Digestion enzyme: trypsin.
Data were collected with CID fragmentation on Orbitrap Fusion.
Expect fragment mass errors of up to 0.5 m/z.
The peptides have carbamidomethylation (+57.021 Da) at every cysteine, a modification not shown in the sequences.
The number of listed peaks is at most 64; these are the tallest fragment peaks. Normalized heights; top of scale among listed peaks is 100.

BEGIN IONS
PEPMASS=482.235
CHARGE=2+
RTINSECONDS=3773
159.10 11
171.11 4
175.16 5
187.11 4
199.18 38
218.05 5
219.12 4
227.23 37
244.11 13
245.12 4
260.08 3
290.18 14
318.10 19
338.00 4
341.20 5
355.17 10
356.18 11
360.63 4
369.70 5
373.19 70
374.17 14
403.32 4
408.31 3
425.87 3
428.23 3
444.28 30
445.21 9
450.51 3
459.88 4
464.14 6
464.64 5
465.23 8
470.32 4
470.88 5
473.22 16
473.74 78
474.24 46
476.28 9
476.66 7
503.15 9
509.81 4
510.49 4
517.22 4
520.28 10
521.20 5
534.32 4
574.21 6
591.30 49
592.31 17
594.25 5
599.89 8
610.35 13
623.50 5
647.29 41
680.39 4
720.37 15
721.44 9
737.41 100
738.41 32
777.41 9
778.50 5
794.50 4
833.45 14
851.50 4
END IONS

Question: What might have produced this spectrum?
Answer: WGEFAPTR, 0.99

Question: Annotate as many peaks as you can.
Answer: {"175.16": "y1 +R", "444.28": "y4 +APT", "591.30": "y5 +F", "720.37": "y6 +E", "777.41": "y7 +G", "244.11": "b2 +WG", "520.28": "b4 +EF", "355.17": "b3-H2O", "356.18": "y3-NH3 or b3-NH3", "373.19": "b3 or y3", "473.22": "prec-H2O²⁺", "445.21": "y4+i", "592.31": "y5+i", "721.44": "y6+i", "778.50": "y7+i"}

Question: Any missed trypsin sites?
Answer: None.

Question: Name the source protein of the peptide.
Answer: 30S ribosomal protein S19, chloroplastic (AB1Y20_022107, A0AB34JIJ7), residues 199 to 206.